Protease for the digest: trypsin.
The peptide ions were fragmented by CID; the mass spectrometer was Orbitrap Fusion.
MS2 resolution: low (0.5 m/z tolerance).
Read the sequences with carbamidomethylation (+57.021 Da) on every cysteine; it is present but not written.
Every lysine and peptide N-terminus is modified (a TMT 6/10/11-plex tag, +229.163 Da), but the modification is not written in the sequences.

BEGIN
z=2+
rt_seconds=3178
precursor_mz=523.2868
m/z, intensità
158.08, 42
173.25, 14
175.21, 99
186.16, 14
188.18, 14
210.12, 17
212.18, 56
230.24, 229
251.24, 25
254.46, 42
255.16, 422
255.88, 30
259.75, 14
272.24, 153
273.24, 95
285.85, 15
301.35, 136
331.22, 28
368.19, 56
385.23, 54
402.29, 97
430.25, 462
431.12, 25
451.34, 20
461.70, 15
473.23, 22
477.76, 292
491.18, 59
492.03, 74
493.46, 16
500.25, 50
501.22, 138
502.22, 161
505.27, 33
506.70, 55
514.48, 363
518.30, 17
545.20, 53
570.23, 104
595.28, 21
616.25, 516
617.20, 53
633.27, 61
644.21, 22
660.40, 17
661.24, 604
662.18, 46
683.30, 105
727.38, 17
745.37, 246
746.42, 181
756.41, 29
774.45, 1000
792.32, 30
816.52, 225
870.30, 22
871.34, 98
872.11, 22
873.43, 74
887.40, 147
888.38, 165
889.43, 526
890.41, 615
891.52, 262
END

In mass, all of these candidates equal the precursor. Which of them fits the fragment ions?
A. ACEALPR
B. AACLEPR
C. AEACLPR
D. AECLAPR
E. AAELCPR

Select C (AEACLPR).

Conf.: 99%
Assignments: y1-NH3 = 158.08, y1 = 175.21, y2-NH3 = 255.16, y2 = 272.24, b1 = 301.35, y3-NH3 = 368.19, y3 = 385.23, a2 = 402.29, b2 = 430.25, b2 iso1 = 431.12, a3 = 473.23, b3 = 501.22, precursor-H2O++ = 514.48, y4 = 545.20, y5 = 616.25, y5 iso1 = 617.20, b4 = 661.24, b4 iso1 = 662.18, y6 = 745.37, b5-H2O = 756.41, b5 = 774.45, b6 = 871.34